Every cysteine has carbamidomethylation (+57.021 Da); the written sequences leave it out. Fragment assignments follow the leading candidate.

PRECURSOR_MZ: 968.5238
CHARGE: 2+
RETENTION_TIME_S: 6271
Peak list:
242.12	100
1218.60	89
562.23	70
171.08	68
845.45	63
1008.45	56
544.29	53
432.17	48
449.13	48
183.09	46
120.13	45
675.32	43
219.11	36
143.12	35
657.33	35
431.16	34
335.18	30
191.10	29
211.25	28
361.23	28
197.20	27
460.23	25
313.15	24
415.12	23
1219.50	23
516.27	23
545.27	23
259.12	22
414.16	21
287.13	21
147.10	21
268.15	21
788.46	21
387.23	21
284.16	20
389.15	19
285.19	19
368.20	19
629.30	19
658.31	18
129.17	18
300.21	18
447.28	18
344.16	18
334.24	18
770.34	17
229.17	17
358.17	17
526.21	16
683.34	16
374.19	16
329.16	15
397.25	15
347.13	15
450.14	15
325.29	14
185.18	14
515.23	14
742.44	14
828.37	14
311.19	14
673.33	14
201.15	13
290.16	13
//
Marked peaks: 147.10 y1 +K; 335.18 y3 +GM; 449.13 y4 +N; 562.23 y5 +L; 675.32 y6 +I; 788.46 y7 +L; 845.45 y8 +G; 1008.45 y9 +Y; 1218.60 y11 +PI; 171.08 b2 +GL; 242.12 b3 +A; 389.15 b4 +F; 460.23 b5 +A; 431.16 y4-H2O; 544.29 y5-H2O; 657.33 y6-H2O; 770.34 y7-H2O; 828.37 y8-NH3; 143.12 a2; 361.23 a4; 432.17 a5 or y4-NH3; 120.13 imm F; 450.14 y4 13C; 1219.50 y11 13C
Rank 1: GLAFASGNPIYGLILNGMK - 99%
Molecular formula: C89H142N22O24S
Share of listed intensity explained: 56%
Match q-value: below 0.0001
Precursor neutral mass: 1935.033 Da
Order not fixed by the main ion series: G1-L2, S6-N8, P9-I10, G17-M18

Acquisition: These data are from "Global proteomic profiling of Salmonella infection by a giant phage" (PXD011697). The sample derives from Salmonella phage SPN3US. Conditions of this sample: material: cells; medium: M9CA medium with glucose. The protein sample was treated with trypsin for digestion. The experiment used Orbitrap Fusion Lumos as its mass spectrometer. The fragment scans are low resolution (about ±0.5 m/z).